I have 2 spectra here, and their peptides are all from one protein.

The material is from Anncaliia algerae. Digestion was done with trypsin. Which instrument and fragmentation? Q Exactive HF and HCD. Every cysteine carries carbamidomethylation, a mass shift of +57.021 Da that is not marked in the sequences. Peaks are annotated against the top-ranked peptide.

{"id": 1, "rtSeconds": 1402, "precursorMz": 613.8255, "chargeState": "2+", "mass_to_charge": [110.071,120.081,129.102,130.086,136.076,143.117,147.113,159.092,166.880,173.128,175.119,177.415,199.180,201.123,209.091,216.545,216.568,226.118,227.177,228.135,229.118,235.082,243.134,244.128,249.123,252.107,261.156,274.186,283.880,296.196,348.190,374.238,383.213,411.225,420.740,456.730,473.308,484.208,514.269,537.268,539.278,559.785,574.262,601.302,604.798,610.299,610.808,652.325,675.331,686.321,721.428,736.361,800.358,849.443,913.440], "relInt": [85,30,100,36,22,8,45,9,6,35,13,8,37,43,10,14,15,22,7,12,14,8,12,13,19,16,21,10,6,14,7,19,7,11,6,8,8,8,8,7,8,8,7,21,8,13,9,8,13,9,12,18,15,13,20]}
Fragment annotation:
129.10,y1-H2O
130.09,y1-NH3
136.08,immonium Y
147.11,y1
173.13,a2
201.12,b2
296.20,b3-H2O
411.23,y3
539.28,y5
686.32,y6
736.36,y7-CH4SO
800.36,y7
849.44,y8-CH4SO
913.44,y8
Rank 1: LSILNM[+15.9949]GAYTK (0.99)

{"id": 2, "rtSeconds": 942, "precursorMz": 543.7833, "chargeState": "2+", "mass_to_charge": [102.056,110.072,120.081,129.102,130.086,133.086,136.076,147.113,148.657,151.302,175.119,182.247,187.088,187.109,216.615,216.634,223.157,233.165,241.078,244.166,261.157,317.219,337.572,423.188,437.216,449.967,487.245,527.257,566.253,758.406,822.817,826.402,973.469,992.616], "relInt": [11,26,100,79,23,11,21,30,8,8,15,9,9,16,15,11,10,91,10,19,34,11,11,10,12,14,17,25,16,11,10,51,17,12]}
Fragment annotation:
102.06,immonium E
110.07,immonium H
120.08,immonium F
129.10,y1-H2O
130.09,y1-NH3
147.11,y1
233.17,a2
261.16,b2
437.22,internal GEIH
487.25,y8(2+)
527.26,y4
826.40,b7
973.47,y8
Rank 1: LFGEIHENK (0.98)

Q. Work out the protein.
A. asparagine--tRNA ligase (H312_01055, A0A059F2Z9).

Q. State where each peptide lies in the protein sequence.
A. LSILNMGAYTK (18-28), LFGEIHENK (89-97).

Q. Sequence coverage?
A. The sequence coverage is 20 of 446 residues, equal to 4%.